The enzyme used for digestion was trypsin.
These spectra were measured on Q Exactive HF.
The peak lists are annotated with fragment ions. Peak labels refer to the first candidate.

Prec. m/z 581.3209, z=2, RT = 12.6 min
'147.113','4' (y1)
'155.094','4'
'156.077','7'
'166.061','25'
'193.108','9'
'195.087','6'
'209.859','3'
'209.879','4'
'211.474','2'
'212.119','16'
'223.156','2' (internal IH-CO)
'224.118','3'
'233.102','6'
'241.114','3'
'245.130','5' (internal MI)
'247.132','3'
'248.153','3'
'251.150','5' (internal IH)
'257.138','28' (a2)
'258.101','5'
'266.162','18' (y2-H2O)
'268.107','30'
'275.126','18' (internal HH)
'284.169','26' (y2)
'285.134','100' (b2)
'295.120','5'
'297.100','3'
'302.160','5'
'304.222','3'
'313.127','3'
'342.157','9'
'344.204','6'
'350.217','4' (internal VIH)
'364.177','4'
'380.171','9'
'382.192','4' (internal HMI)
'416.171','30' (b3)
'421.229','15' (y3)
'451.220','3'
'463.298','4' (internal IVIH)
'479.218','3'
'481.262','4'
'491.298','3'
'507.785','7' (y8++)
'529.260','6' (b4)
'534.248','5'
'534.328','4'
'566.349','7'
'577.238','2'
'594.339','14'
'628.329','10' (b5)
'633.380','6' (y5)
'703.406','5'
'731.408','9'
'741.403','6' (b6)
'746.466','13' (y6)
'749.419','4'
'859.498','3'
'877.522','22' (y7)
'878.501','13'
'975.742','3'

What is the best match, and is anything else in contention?
FHMIVIHHK (99%)

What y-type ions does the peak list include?
y1, y2, y3, y5, y6, y7 and y8.

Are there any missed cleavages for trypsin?
No.